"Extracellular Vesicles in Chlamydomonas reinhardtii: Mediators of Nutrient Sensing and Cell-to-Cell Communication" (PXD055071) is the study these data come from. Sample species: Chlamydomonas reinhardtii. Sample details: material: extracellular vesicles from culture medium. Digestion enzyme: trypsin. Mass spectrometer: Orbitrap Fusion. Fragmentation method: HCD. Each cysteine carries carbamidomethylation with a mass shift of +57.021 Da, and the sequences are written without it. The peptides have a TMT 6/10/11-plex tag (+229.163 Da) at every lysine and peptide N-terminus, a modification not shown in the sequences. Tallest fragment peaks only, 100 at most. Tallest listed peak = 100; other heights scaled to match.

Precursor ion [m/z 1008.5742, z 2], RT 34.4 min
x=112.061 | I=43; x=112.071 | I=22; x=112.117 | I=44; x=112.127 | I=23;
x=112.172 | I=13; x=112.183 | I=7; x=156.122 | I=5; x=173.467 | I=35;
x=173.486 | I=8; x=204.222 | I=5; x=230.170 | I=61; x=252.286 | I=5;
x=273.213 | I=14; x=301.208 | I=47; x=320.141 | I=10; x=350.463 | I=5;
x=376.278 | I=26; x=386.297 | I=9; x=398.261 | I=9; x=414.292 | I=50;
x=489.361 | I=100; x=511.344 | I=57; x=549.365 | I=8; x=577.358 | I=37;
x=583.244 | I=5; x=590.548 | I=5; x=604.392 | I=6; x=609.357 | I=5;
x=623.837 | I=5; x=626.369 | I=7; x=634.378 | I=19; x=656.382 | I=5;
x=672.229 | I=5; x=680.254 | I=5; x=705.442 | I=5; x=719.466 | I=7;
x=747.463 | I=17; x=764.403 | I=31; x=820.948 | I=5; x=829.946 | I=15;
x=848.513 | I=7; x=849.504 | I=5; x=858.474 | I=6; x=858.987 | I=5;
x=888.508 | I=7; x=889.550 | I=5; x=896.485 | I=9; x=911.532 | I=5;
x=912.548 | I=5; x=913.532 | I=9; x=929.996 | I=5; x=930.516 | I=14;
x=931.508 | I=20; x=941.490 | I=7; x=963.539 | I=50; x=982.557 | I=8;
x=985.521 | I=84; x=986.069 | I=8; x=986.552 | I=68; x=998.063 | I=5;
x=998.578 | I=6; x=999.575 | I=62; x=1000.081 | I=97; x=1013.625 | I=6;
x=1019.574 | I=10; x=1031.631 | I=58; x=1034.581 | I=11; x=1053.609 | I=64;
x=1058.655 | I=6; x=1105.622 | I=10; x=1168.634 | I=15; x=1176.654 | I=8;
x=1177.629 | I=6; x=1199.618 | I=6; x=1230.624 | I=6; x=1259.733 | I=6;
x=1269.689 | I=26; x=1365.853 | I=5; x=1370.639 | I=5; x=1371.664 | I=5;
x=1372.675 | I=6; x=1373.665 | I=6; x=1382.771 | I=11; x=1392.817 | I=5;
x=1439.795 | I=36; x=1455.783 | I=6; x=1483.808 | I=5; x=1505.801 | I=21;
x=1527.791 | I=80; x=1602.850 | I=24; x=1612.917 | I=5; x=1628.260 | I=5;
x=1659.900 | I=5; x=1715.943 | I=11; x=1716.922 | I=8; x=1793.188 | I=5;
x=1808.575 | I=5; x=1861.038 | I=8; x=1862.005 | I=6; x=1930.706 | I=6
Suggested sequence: ALYGLTDAAALTDLK and a sodium ion in place of a proton (+21.982 Da), position not fixed by the fragments (strong)
Protein match: Flagellar associated protein (CHLRE_02g081050v5, A0A2K3E0J7)
Species: Chlamydomonas reinhardtii
Precursor neutral mass: 2015.134 Da
Peak assignments:
- 489.36: y2
- 1000.08: p-H2O^2+ isotope
- 1527.79: b13
- 1053.61: y8
- 999.58: p-H2O^2+
- 230.17: whole tag
- 963.54: b7
- 414.29: b2
- 301.21: b1
- 577.36: b3
- 1439.80: y12
- 376.28: y1
- 1269.69: y10
- 1602.85: y13
- 634.38: b4
- 747.46: b5
- 1168.63: y9
- 273.21: a1
- 1382.77: y11
- 1715.94: y14
- 1034.58: b8
- 1105.62: b9
- 386.30: a2
- 549.37: a3
- 1176.65: b10
- 626.37: y3
- 719.47: a5
- 848.51: b6
- 858.47: y14^2+
- 911.53: y6